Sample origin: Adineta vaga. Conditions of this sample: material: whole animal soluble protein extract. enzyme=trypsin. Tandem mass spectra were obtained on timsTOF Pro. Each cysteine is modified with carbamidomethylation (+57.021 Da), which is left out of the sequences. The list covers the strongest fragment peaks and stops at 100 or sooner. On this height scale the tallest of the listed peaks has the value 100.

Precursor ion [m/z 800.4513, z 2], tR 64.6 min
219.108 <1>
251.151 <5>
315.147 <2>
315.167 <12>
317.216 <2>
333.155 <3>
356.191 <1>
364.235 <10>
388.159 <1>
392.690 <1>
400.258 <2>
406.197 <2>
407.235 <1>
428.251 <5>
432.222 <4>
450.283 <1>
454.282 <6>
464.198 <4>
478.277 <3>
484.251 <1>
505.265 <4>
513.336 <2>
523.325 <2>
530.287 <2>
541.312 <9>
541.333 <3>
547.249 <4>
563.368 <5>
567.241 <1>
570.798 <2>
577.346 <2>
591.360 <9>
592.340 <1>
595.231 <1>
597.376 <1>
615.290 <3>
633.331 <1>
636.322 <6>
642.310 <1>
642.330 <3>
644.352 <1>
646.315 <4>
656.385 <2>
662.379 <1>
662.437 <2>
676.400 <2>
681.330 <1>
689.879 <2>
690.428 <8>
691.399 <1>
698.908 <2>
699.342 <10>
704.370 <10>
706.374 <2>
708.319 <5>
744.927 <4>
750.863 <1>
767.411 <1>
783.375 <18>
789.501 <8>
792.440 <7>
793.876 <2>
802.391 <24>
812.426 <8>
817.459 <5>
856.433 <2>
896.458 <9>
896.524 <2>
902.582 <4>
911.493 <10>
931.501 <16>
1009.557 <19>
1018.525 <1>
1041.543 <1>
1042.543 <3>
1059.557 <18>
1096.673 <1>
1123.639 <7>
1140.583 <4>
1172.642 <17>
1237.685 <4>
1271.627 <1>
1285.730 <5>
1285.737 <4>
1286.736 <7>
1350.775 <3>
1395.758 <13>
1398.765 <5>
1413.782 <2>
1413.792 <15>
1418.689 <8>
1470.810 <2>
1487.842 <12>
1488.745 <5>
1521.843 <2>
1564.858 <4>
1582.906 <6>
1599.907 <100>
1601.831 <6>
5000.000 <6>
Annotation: 317.216 y3, 454.282 y4, 541.312 y5, 704.370 y6, 817.459 y7, 931.501 y8, 1059.557 y9, 530.287 y9^2, 1172.642 y10, 1285.730 y11, 1413.782 y12, 315.167 b3, 428.251 b4, 541.333 b5, 896.524 b8, 642.330 b11^2, 1041.543 y9-H2O, 1395.758 y12-H2O, 523.325 b5-H2O, 1042.543 b9-NH3, 633.331 b11-H2O^2, 689.879 b12-H2O^2, 400.258 a4, 513.336 a5, 356.191 int LQN, 388.159 int YSH, 1286.736 y11 13C
Plausible peptides:
#1 SVQILQNIYSHLGK - high
Elemental formula: C72H118N20O21
Cleavages seen: 10 of 13
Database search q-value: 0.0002
Observed mass: 1598.888 Da